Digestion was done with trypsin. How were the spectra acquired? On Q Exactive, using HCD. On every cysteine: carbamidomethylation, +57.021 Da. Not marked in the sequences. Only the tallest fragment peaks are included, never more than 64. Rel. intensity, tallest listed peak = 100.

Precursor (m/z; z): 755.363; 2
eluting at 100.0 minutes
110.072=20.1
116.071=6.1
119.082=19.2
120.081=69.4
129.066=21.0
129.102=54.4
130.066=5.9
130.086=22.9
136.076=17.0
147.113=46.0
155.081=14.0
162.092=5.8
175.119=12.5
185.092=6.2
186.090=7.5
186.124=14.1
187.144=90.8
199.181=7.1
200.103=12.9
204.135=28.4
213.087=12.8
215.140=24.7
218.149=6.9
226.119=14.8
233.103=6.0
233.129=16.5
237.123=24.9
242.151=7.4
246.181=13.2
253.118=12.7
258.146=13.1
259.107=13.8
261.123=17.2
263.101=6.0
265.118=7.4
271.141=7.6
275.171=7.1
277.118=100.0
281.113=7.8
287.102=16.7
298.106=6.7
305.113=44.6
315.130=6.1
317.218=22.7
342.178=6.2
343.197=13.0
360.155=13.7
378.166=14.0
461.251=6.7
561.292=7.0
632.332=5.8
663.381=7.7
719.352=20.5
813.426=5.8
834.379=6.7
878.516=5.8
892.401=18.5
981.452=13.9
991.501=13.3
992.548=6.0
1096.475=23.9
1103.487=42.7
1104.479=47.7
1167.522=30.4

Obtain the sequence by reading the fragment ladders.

Neutral mass 1508.711 Da (precursor m/z 755.363, 2+).

y series | from C-terminus | start H2O + H+ (19.018):
y1 147.113: +128.095 = K
y2 246.181: +99.068 = V
y? 561.292: +315.111 = a mass that would fit E + W
y? 632.332: +71.040 = A
y? 719.352: +87.020 = S
y? 834.379: +115.027 = D
y? 981.452: +147.073 = F
y? 1096.475: +115.023 = D
y? 1167.522: +71.047 = A
Mass difference, last y ion to MH+: 342.20 = a mass that would fit R + W

b fragments, read from the N-terminus, starting with one proton (1.007):
b2 215.140: +214.133 = a mass that would fit L/I + T
b3 343.197: +128.057 = Q

That gives [gap 214.133]QADFDSA[gap 315.111]VK; these steps do not settle the rest.

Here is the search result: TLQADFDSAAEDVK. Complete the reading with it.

The gap of 214.133 is TL, calculated 214.132.
The gap of 315.111 is AED, calculated 315.107.
Whole peptide: calculated 1508.699 Da, measured 1508.711.

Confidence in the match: 90%
Explained peaks:
- a2, 187.144
- imm(F), 120.081
- y1-H2O, 129.102
- y1, 147.113
- y11, 1167.522
- b2, 215.140
- y10, 1096.475
- y1-NH3, 130.086
- y7, 719.352
- y9, 981.452
- y2, 246.181
- b3, 343.197
- y5, 561.292
- y8, 834.379
- int. QAD, 315.130
- y6, 632.332